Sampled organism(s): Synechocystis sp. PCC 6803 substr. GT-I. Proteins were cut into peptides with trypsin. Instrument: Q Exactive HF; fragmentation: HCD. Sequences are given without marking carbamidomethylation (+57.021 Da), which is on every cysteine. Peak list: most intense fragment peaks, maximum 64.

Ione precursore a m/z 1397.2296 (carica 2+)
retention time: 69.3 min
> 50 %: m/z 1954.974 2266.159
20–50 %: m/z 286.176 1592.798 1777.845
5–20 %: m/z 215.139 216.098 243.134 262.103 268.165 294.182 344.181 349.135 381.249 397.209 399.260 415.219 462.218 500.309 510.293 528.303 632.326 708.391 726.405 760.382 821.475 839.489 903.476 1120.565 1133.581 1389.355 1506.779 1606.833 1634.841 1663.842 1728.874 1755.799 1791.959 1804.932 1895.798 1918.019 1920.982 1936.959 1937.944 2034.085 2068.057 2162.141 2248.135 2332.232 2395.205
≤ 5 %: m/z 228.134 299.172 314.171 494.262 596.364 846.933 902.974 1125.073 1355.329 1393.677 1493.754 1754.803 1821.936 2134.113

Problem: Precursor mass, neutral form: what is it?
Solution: (m/z − 1.00728) × 2 = 2792.445 Da.

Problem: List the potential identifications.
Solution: ALTLEPTLPEAQERLEELQGLLSQD (confidence 99%)

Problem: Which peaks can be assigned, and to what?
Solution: 262.103 y2, 349.135 y3, 462.218 y4, 632.326 y6, 760.382 y7, 1728.874 y15, 1954.974 y17, 2068.057 y18, 2266.159 y20, 1133.581 y20++, 2395.205 y21, 286.176 b3, 399.260 b4, 528.303 b5, 726.405 b7, 839.489 b8, 1791.959 b16, 1920.982 b17, 2034.085 b18, 2162.141 b19, 2332.232 b21, 1936.959 y17-H2O, 1937.944 y17-NH3, 2248.135 y20-H2O, 1125.073 y20-NH3++, 268.165 b3-H2O, 381.249 b4-H2O, 510.293 b5-H2O, 708.391 b7-H2O, 821.475 b8-H2O, 500.309 a5, 215.139 int LT, 216.098 int SQ, 243.134 int LE, 299.172 int LQG, 344.181 int TLE

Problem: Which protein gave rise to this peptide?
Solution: Sll1628 protein (sll1628, P73719), residues 360 to 384.

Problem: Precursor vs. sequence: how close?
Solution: The calculated m/z equals 1397.2295; accordingly, the error equals +0.1 ppm.

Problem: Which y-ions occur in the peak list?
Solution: y2, y3, y4, y6, y7, y15, y17, y18, y20 and y21.

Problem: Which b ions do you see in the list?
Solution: b3, b4, b5, b7, b8, b16, b17, b18, b19 and b21.